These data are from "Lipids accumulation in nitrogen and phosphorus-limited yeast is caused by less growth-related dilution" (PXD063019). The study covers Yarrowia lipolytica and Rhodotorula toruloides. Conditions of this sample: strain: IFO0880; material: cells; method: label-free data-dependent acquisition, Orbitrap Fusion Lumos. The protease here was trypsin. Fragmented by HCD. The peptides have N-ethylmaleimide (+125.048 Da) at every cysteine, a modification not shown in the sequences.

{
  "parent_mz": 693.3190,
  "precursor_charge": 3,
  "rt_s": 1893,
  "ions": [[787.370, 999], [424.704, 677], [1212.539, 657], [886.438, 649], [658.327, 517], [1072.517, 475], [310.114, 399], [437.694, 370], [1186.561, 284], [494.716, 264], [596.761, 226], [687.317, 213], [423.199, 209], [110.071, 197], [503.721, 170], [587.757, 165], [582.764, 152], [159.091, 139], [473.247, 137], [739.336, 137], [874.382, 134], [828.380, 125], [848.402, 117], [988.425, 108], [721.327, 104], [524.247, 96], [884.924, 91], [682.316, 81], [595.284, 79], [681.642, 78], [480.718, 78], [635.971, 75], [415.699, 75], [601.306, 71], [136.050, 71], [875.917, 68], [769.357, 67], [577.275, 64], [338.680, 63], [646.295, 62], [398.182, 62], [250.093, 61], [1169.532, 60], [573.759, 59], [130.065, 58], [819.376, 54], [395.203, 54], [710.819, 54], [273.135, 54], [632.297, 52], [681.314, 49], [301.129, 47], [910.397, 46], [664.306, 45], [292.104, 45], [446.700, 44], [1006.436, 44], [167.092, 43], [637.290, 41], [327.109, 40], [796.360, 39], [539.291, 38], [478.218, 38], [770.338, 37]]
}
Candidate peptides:
  DGHLTASGH[Oxidation]NWVEGQGSGPR, fair
Neutral mass: 2076.935 Da
Identified fragments:
  110.071 immonium H
  159.091 immonium W
  273.135 internal NW-CO
  292.104 b3-H2O+
  301.129 internal NW
  310.114 b3+
  395.203 a4+
  423.199 b4+
  437.694 b9-H2O++
  446.700 b9++
  473.247 y5+
  494.716 b10-H2O++
  503.721 b10++
  524.247 b5+
  577.275 b6-H2O+
  587.757 b11-H2O++
  595.284 b6+
  596.761 b11++
  601.306 y6+
  635.971 y18+++
  637.290 b12-H2O++
  646.295 b12++
  658.327 y7+
  664.306 b7-H2O+
  682.316 b7+
  687.317 parent-H2O+++
  710.819 b13++
  721.327 b8-H2O+
  739.336 b8+
  769.357 y8-H2O+
  770.338 y8-NH3+
  787.370 y8+
  819.376 y16-H2O++
  828.380 y16++
  874.382 b9-H2O+
  875.917 y17-H2O++
  884.924 y17++
  886.438 y9+
  988.425 b10-H2O+
  1006.436 b10+
  1072.517 y10+
  1169.532 y11-NH3+
  1186.561 y11+